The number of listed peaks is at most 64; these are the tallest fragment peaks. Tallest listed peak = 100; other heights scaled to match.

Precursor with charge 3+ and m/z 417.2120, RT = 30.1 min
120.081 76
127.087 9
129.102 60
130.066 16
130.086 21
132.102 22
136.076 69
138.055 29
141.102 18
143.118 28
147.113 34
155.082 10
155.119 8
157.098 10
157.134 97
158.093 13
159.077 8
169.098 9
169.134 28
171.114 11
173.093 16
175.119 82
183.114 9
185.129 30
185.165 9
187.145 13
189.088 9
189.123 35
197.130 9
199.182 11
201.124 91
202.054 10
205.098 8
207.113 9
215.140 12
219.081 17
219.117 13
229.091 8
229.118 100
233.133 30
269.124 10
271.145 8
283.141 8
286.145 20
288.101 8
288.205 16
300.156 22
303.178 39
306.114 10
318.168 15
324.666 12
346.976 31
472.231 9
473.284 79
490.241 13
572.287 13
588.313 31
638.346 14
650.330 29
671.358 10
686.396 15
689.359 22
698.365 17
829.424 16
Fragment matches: y1 +R (175.12); y2 +Q (303.18); y4 +GL (473.28); y5 +D (588.31); y6 +T (689.36); b2 +AI (185.13); y1-NH3 (158.09); y8-H2O (829.42); a2 (157.13); internal AM[Oxidation]S-H2O (288.10); internal AM[Oxidation]S (306.11)
ID: AIAM[Oxidation]SATDGLQR, probability 0.99
Modified residues: oxidation on M4; Intensity explained: 27%; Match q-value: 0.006

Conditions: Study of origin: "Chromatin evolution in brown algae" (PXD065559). The study surveys histone post-translational modifications across brown algae and an outgroup to trace chromatin evolution. Histones from fertile gametophytes of several species were profiled by mass spectrometry to identify modifications, alongside ChIP-seq and RNA-seq. Conditions of this sample: organism: Undaria pinnatifida; medium: Provasoli enriched seawater; extract: acid-extracted histones, in-gel trypsin digest; method: Orbitrap Astral, data-dependent acquisition. The protease here was trypsin. How were the ions fragmented? By HCD.